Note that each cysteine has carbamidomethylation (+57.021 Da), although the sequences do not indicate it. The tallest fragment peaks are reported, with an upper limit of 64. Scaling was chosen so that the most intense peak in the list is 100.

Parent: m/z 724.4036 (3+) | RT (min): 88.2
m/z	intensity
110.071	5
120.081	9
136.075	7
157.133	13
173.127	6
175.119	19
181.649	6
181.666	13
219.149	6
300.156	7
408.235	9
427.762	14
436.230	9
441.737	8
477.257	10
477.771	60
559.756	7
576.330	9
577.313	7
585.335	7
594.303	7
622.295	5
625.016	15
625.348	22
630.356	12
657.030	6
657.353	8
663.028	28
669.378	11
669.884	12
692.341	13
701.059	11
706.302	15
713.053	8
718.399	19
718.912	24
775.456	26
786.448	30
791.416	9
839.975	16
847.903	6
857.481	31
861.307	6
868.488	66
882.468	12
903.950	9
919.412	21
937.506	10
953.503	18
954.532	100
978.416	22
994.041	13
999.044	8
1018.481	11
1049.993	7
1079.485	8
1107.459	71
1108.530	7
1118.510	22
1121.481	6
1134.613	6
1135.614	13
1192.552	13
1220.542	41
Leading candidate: ALGGHGELVSVPAELRPALER
Confidence in the match: 0.99
PTMs: none; Matched intensity: 31%; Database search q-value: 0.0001
Explained peaks: 110.07 [immonium H], 157.13 [a2], 175.12 [y1], 300.16 [int GEL], 408.24 [a5], 427.76 [y7++], 436.23 [b5], 576.33 [y10++], 585.34 [y5], 594.30 [a7], 622.30 [b7], 663.03 [y19+++], 669.38 [y12++], 669.88 [y12++ isotope], 718.40 [p-H2O+++], 718.91 [y13++], 775.46 [y14++], 839.98 [y15++], 868.49 [y16++], 994.04 [y19++], 999.04 [b20++]
Likely interfering peptide: VFSREDEDELPAGVNELVR, charge 3, m/z 725.36; its peaks: 630.36 [y5], 786.45 [y7], 857.48 [y8], 954.53 [y9], 978.42 [b8], 1107.46 [b9], 1220.54 [b10]

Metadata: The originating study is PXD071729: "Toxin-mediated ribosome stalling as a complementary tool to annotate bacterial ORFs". The sample comes from Mycobacterium tuberculosis H37Rv. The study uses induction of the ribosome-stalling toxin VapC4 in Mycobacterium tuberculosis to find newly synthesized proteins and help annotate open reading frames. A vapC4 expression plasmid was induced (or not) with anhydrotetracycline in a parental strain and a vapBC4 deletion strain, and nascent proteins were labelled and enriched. Proteolytic enzyme: trypsin. Data were collected on Orbitrap Eclipse.